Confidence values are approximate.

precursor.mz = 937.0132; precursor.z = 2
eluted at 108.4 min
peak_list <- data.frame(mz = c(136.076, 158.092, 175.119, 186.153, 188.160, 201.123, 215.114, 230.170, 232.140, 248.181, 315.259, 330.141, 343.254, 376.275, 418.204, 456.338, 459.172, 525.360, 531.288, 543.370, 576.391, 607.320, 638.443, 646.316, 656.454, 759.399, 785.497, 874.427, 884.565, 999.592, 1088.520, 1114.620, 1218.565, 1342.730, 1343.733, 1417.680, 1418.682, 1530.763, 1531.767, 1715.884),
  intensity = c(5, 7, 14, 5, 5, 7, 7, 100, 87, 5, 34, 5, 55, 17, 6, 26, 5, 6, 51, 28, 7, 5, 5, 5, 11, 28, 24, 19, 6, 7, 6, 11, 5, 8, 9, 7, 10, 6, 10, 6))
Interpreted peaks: 230.170 tag ion | 232.140 y2 | 343.254 b1 | 531.288 y5 | 315.259 a1 | 543.370 b3 | 759.399 y7 | 456.338 b2 | 785.497 b5 | 874.427 y8 | 175.119 y1 | 1114.620 b8 | 656.454 b4 | 1418.682 y13 isotope | 1531.767 y14 isotope | 1343.733 b10 isotope | 1342.730 b10 | 215.114 y2-NH3 | 201.123 int IS | 999.592 b7 | 1417.680 y13 | 158.092 y1-NH3 | 525.360 b3-H2O | 1530.763 y14 | 1088.520 y10 | 418.204 y4 | 884.565 b6 | 459.172 int EVDD | 638.443 b4-H2O | 330.141 y3-NH3 | 646.316 y6
Proposed peptides:
  [TMT6plex]-IISIEVDDLDIADGR (99%)
Formula: C78[13C]4H138N19[15N]O29
Explained intensity: 91%
From protein: Uninflatable, isoform C (uif, E1JHA6)
Location: 365-379
Neutral mass: 1872.012 Da
Order not shown by the fragments: A12-D13

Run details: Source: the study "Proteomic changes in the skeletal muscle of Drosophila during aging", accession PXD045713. The sample was prepared from Drosophila melanogaster. Sample conditions: run type: fraction series; strain: w1118; material: thorax (skeletal muscle), male; mixed conditions: age 1 week and 8 weeks; fraction: 15. Digestion of the proteins employed trypsin. The spectra come from Orbitrap Fusion, and fragmentation was by HCD.